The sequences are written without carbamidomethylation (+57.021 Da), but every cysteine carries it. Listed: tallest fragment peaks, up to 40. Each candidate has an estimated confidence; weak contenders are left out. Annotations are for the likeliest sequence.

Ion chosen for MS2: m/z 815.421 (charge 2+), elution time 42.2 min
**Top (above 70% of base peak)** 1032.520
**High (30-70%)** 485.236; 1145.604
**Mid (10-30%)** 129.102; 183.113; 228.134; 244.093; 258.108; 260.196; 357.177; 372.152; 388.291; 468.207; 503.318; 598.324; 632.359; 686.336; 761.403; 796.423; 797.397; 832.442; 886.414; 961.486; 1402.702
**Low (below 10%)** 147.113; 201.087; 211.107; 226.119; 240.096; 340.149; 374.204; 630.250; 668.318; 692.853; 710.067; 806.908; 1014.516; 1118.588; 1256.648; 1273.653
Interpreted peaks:
y1 +K 147.113
y2 +I 260.196
y3 +K 388.291
y4 +D 503.318
y5 +E 632.359
y6 +E 761.403
y7 +A 832.442
y8 +E 961.486
y9 +A 1032.520
y10 +I 1145.604
y11 +Q 1273.653
y12 +E 1402.702
b2 +LN 228.134
b3 +E 357.177
b4 +Q 485.236
b5 +I 598.324
y1-H2O 129.102
y9-H2O 1014.516
y12-H2O^2+ 692.853
b2-NH3 211.107
b3-NH3 340.149
b4-NH3 468.207
parent-NH3^2+ 806.908
internal-AE 201.087
internal-EQ-H2O 240.096
internal-NE 244.093
internal-EQ 258.108
internal-NEQ 372.152
Likeliest peptide: LNEQIAEAEEDKIK [confident, 99%]
PTMs: none
Monoisotopic mass: 1628.8257 Da
Share of listed intensity explained: 82%
Bond coverage: 12 of 13
Precursor neutral mass: 1628.827 Da

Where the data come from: Taxon: Homo sapiens. The spectra were recorded with HCD fragmentation.